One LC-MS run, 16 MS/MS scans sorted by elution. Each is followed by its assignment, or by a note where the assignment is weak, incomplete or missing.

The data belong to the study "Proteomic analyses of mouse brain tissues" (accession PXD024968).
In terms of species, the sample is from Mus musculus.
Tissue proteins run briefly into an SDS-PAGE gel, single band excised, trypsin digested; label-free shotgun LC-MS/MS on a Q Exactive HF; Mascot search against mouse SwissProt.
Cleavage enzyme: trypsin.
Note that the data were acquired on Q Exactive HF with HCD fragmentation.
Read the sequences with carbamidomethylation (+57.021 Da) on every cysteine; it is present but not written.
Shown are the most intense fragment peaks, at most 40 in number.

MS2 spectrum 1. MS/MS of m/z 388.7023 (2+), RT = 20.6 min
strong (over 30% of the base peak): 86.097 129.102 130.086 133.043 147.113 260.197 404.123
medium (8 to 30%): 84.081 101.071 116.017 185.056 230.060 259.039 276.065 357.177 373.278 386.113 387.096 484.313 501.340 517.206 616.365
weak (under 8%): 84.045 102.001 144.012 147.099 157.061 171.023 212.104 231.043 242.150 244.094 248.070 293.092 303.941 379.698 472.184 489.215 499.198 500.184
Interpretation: not identified

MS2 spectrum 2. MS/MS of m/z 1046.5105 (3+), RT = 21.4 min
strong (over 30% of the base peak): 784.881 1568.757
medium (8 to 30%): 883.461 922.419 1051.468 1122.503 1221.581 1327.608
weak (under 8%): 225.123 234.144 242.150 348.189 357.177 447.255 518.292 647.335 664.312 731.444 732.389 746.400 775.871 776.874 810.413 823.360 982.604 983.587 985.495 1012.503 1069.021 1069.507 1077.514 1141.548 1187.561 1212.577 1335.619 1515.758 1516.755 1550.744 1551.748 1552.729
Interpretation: unidentified

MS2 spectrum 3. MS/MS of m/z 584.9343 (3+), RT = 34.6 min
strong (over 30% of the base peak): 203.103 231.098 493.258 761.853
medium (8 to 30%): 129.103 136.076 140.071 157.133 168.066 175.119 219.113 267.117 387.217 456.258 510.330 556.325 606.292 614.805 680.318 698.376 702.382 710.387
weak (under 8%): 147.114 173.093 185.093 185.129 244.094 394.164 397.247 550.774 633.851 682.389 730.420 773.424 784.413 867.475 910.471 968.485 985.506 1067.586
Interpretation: no peptide assigned

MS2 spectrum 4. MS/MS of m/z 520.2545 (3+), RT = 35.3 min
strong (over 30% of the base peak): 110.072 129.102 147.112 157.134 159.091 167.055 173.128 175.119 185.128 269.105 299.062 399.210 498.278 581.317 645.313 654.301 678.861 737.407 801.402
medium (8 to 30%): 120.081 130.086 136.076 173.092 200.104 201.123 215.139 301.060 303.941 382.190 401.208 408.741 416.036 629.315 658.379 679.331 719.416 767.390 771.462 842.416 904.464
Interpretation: no confident match

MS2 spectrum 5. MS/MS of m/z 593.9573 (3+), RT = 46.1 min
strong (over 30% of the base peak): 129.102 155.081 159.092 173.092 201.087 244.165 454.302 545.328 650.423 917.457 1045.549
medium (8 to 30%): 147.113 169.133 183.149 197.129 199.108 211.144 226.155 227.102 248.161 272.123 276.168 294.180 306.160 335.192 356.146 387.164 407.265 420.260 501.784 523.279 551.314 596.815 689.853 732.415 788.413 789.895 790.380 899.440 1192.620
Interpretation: unassigned

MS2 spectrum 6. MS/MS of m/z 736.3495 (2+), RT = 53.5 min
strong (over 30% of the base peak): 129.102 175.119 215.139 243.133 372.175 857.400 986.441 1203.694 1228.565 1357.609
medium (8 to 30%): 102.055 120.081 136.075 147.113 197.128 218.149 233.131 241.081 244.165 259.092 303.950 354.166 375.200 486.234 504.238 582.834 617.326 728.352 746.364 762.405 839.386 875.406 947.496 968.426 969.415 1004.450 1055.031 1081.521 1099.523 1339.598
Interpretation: not identified

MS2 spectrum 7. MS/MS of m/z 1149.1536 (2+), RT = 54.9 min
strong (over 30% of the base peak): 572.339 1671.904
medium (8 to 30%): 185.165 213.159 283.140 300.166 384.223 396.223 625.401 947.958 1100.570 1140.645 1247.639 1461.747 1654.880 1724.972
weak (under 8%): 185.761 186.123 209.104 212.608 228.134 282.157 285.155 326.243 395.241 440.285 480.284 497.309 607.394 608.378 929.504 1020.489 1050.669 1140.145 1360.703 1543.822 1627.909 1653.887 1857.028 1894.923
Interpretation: unassigned
Some peaks fit a peptide that may have been co-isolated: LVINGKPITIFQERDPTNIK (2+), giving b2+ 213.159, b3+ 326.243, b4+ 440.285, b5+ 497.309, y5+ 572.339, b6+ 625.401, y9+ 1100.570, y10+ 1247.639, y14+ 1671.904, b15+ 1724.972, y16+ 1857.028

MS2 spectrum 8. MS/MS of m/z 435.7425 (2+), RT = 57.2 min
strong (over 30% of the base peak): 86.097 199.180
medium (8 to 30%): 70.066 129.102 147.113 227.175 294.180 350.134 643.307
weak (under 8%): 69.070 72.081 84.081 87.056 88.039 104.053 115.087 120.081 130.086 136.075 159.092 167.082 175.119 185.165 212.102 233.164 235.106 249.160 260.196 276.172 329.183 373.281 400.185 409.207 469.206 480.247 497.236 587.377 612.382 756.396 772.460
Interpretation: ILYADFK selected as M+1 - 90%
Peak assignments:
y1+ 147.113
y2+ 294.180
y3+ 409.207
y4+ 480.247
y5+ 643.307
y6+ 756.396
b2+ 227.175
y1-H2O+ 129.102
y1-NH3+ 130.086
y2-H2O+ 276.172
a2+ 199.180
internal-YA 235.106
internal-YAD 350.134
imm K-NH3 84.081
imm L/I 86.097
imm D 88.039
imm F 120.081
imm Y 136.075

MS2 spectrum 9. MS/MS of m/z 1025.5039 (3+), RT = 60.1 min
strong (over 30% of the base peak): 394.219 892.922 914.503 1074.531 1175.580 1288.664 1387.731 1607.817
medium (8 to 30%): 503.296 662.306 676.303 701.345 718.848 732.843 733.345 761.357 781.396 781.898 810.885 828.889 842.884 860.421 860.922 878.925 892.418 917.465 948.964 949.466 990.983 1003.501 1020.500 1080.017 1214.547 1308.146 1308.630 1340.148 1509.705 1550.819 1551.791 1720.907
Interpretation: not identified

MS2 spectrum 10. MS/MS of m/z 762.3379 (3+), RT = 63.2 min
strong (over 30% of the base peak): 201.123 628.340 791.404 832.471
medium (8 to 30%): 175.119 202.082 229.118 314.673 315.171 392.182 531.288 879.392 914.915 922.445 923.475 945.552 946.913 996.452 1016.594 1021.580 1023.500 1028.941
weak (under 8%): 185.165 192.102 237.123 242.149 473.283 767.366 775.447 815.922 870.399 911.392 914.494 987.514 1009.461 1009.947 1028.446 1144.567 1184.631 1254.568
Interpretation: no peptide assigned

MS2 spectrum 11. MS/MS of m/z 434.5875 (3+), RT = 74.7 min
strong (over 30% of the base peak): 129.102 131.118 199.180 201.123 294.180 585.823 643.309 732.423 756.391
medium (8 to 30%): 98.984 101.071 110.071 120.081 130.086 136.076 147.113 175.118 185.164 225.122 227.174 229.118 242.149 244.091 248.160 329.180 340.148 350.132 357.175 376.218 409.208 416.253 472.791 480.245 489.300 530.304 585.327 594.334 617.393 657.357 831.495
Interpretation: LQDLVDKLQTK selected as M+1 - 90%
Peak assignments:
y1+ 147.113
y2+ 248.160
y3+ 376.218
y4+ 489.300
y5+ 617.393
y6+ 732.423
y7+ 831.495
y7++ 416.253
y8++ 472.791
y9++ 530.304
y10++ 594.334
b2+ 242.149
b3+ 357.175
y1-H2O+ 129.102
y1-NH3+ 130.086
y10-H2O++ 585.327
y10-NH3++ 585.823
b2-NH3+ 225.122
b3-NH3+ 340.148
a3+ 329.180
internal-DL-CO 201.123
internal-DL 229.118
internal-QD 244.091
imm Q 101.071
Looks chimeric with: ILYADFK (2+), giving b2+ 227.174, y2+ 294.180, y3+ 409.208, y4+ 480.245, y5+ 643.309, y6+ 756.391

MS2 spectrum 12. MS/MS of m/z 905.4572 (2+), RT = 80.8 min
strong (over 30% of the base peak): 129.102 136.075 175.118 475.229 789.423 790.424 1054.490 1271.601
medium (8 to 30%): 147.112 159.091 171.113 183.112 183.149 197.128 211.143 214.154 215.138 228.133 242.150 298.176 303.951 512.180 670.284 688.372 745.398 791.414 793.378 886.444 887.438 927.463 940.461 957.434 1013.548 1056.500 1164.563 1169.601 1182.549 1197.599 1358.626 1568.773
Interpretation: QLPLSPAYFGEDGIFR - 80%; alternatively none of these - 20%
Peak assignments:
y1+ 175.118
y7+ 793.378
y8+ 940.461
y11+ 1271.601
y12+ 1358.626
y14+ 1568.773
b2+ 242.150
a2+ 214.154
internal-PLS 298.176
imm Y 136.075

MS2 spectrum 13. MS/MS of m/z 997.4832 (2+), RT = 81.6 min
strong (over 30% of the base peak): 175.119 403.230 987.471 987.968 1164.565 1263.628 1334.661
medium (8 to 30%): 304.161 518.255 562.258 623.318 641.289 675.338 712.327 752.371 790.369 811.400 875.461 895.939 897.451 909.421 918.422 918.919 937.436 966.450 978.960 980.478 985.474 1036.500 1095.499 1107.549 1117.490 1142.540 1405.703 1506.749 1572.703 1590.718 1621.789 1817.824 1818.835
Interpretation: no confident match

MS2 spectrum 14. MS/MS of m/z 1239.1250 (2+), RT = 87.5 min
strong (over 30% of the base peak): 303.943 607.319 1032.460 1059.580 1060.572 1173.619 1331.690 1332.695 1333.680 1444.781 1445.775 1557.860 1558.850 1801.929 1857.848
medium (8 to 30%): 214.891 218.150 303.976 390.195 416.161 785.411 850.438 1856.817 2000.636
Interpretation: unidentified

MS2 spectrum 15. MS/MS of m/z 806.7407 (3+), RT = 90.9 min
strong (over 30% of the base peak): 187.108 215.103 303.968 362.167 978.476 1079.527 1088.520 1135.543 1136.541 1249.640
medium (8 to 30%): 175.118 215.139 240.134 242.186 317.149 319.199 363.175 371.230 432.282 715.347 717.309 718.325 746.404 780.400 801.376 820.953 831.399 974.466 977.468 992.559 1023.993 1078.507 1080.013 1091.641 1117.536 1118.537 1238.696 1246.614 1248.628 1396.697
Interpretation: not identified
Some peaks fit a peptide that may have been co-isolated: IKEVTERAEDEEEINAELTAK (3+), giving b2+ 242.186, y3+ 319.199, b3+ 371.230, y4+ 432.282, y7+ 746.404, y11+ 1246.614

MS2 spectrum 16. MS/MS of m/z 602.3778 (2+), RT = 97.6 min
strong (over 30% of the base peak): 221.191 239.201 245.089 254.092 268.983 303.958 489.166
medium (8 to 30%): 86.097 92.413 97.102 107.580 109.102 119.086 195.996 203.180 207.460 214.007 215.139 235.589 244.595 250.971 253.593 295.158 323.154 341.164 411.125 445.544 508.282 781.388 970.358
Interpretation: unidentified